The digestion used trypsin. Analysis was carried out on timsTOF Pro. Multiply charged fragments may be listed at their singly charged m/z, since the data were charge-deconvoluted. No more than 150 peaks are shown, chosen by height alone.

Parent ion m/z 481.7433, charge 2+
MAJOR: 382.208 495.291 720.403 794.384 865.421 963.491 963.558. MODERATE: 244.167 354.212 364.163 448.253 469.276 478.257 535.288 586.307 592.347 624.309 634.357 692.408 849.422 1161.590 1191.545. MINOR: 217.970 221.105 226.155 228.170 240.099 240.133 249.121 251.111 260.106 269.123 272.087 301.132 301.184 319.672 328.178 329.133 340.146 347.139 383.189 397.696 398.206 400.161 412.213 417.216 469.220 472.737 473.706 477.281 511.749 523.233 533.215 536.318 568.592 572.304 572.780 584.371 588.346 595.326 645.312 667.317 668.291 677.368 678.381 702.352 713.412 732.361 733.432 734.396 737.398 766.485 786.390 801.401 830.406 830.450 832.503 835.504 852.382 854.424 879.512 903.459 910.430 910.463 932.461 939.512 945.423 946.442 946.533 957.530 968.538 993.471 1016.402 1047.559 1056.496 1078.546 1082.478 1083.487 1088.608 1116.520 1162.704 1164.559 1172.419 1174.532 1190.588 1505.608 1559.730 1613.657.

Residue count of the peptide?
A total of 9 residues.

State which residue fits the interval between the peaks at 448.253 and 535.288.
Gap 87.035: serine (S), residue mass 87.032.

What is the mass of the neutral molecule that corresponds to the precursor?
961.472 Da, i.e. (m/z − 1.00728) × 2.

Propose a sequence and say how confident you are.
PAC[Carbamidomethyl]VSFGPK
Reliability: 0.99
Other candidates: n/a

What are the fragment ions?
y2-H2O	226.155
y2	244.167
a3	301.132
y3	301.184
b3	329.133
internal C[Carbamidomethyl]VS	347.139
y7++	397.696
y4	448.253
precursor-H2O++	472.737
y5	535.288
y6	634.357
y7	794.384
y8	865.421

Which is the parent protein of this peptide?
Heat shock 70 kDa protein 4 (Hspa4, Q61316), residues 36 to 44.

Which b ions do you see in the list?
b3.